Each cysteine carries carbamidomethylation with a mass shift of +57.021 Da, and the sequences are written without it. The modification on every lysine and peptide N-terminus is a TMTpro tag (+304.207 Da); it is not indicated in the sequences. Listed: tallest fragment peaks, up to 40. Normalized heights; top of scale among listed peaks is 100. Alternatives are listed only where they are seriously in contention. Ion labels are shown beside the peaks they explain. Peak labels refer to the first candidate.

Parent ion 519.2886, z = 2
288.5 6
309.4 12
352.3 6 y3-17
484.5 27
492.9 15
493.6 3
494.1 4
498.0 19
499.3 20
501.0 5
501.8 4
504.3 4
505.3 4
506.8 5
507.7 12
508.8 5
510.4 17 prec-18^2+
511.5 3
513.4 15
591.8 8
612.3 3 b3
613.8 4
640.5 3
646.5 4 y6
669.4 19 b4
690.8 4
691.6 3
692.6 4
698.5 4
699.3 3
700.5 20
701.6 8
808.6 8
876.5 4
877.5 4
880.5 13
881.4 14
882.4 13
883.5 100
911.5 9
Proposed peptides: {"SYGGPPR": "tentative"}

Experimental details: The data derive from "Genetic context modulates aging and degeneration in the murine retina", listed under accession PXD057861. The sample under study is from Mus musculus. Proteomics part of a multi-omics study of retinal aging across nine genetically diverse mouse strains (C57BL/6J, 129S1/SvImJ, NZO/HlLtJ, WSB/EiJ, CAST/EiJ, PWK/PhJ, NOD/ShiLtJ, A/J, BALB/cJ) at 4, 12 and 18+ months in both sexes. Retinal samples were randomized into TMTpro 16-plex multiplexes with a pooled carrier channel, so each run mixes strains and ages. Cleaved with trypsin. Instrument = Orbitrap Eclipse; fragmentation = CID. Fragment tolerance: 0.5 m/z.